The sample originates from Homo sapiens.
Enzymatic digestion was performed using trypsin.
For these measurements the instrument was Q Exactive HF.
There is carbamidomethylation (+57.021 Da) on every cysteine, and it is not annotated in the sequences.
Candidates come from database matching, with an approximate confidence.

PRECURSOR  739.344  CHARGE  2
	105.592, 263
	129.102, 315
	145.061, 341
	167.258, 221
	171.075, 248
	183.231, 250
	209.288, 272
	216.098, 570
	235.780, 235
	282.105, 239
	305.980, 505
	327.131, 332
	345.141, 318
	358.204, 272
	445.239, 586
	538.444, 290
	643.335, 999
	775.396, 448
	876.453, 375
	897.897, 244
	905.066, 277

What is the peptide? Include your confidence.
  SGAEEQTSKDSPNK (almost certain)

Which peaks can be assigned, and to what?
358.204 is y3+; 445.239 is y4+; 775.396 is y7+; 876.453 is y8+; 145.061 is b2+; 216.098 is b3+; 345.141 is b4+; 129.102 is y1-H2O+; 327.131 is b4-H2O+

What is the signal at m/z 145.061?
m/z 145.061 is b2+: the first 2 residues (SG), charge 1+.

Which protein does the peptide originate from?
Trans-Golgi network integral membrane protein 2 (TGOLN2, O43493), residues 238 to 251.